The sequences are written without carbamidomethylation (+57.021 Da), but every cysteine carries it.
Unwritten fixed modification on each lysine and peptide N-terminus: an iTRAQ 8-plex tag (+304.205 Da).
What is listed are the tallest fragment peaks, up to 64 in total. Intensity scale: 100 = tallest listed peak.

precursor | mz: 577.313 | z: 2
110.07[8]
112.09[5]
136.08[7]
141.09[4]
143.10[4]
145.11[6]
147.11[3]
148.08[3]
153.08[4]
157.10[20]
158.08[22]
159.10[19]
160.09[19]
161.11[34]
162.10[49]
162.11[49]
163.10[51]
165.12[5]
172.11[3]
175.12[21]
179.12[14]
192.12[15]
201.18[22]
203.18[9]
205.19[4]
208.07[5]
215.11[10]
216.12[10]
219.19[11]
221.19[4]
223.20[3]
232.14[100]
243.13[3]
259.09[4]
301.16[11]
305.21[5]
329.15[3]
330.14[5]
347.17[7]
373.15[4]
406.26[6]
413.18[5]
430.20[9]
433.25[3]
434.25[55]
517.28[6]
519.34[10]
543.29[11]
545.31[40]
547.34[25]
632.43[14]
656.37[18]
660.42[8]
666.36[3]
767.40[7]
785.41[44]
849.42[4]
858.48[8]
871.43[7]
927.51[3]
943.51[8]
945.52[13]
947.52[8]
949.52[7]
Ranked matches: {"Q[Deamidated]IIM[Oxidation]DGR": "confident, 99%"}
Share of listed intensity explained: 40%
Cleavages seen: 6 of 6
Species: Phaeodactylum tricornutum
Annotation: Imm-R-17 112.09, y1 175.12, y2-17 215.11, y2 232.14, whole tag 305.21, y3-18 329.15, y3-17 330.14, y3 347.17, a1 406.26, y4-64 430.20, b1 434.25, a2 519.34, y5-64 543.29, precursor-64^2+ 545.31, b2 547.34, a3 632.43, y6-64 656.37, b3 660.42, b5-64 858.48

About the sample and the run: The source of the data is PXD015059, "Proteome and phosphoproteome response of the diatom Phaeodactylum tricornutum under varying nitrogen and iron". The sample originates from Phaeodactylum tricornutum. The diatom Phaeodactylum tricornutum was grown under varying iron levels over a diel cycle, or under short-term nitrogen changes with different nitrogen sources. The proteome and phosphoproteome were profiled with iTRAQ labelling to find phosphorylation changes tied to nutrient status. The sample: material: cells. The proteins had been digested by trypsin. Mass spectrometer used: LTQ Orbitrap Velos.